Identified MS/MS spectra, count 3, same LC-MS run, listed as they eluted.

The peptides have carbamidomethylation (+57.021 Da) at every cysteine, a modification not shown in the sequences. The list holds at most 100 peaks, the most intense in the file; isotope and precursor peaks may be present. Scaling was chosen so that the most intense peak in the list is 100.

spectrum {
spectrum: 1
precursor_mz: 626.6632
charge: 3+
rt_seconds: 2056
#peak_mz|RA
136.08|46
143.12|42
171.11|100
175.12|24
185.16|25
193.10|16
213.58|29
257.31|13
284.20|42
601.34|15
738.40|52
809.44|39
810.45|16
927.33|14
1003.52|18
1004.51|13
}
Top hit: VAIVGYGSQGHAHAQNLR (0.90)
Modifications: none; Formula: C81H128N28O24; Calculated mass: 1876.9656 Da; Explained intensity: 78%; Measured neutral mass: 1876.968 Da; Order not shown by the fragments: V1-A2, V4-Q9, G10-H11, A14-L17
Interpreted peaks: imm Y at 136.08; a2 at 143.12; b2 at 171.11; y1 at 175.12; b3 at 284.20; y5 at 601.34; y6 at 738.40; y7 at 809.44; y7 13C at 810.45; y9 at 1003.52

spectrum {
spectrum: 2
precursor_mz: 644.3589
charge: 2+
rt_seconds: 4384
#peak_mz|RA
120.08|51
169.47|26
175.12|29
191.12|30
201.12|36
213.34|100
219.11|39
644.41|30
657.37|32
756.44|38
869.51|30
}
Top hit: AFAELVVPNTAR (0.90)
Modifications: none; Formula: C58H94N16O17; Calculated mass: 1286.6983 Da; Explained intensity: 56%; Measured neutral mass: 1286.703 Da; Order not shown by the fragments: A1-F2, A3-E4, V7-A11
Interpreted peaks: imm F at 120.08; y1 at 175.12; a2 at 191.12; b2 at 219.11; y6 at 657.37; y7 at 756.44; y8 at 869.51

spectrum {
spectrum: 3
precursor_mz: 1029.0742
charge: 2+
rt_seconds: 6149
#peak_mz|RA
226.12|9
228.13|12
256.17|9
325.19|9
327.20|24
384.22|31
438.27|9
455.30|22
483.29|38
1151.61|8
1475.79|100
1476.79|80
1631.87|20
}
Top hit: VVAGVGVPQVTAVYEASLAAR (0.90)
Modifications: none; Formula: C92H153N25O28; Calculated mass: 2056.1317 Da; Explained intensity: 89%; Measured neutral mass: 2056.134 Da; Order not shown by the fragments: V1-G4, P8-V10, T11-R21
Interpreted peaks: int PQ at 226.12; int QV at 228.13; int VGV at 256.17; int VPQ at 325.19; b4 at 327.20; a6 at 455.30; b6 at 483.29; y11 at 1151.61; y14 at 1475.79; y14 13C at 1476.79; y16 at 1631.87

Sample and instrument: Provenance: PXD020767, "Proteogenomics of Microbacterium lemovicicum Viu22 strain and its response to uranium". Sample: Microbacterium sp. LEw-1055. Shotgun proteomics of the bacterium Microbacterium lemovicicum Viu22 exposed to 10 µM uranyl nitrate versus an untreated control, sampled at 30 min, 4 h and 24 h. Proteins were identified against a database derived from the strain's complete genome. Experimental condition: strain: Viu22. Proteins were proteolysed with trypsin. Instrument | Q Exactive HF.